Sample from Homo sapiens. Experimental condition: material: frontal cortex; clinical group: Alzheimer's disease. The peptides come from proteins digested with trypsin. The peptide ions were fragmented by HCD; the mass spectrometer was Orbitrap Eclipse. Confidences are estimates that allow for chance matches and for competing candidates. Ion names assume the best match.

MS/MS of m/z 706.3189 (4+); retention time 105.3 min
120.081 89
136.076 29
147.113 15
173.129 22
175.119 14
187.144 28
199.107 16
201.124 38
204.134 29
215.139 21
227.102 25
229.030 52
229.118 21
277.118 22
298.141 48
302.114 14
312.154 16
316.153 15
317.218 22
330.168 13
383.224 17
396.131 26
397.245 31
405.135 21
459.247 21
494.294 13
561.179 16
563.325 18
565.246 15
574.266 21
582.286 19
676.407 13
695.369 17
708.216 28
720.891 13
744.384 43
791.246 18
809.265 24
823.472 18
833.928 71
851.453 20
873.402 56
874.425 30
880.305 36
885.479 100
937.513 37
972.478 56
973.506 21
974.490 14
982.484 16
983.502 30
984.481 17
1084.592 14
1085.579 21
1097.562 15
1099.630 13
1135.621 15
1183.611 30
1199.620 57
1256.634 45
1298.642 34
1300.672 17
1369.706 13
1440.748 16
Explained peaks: y1+ = 175.12 | y3+ = 459.25 | y4+ = 574.27 | y6+ = 744.38 | y8+ = 972.48 | y9+ = 1085.58 | y10+ = 1199.62 | y11+ = 1256.63 | y12+ = 1369.71 | y13+ = 1440.75 | y13++ = 720.89 | y15++ = 833.93 | b6+ = 708.22 | b7+ = 809.27 | b8+ = 880.31 | b7-H2O+ = 791.25 | PEA internal = 298.14 | PEALGN internal = 582.29 | imm(F) = 120.08
Candidates, best first: {"M[Oxidation]C[Carbamidomethyl]DPGMTAFEPEALGNLVEGLDFHR": 0.60, "MC[Carbamidomethyl]DPGM[Oxidation]TAFEPEALGNLVEGLDFHR": 0.40}
These differ only in where the modification sits.
Source protein: Calcium/calmodulin-dependent protein kinase type II subunit alpha (CAMK2A, Q9UQM7); Residues: 372-396; Neutral mass: 2821.246 Da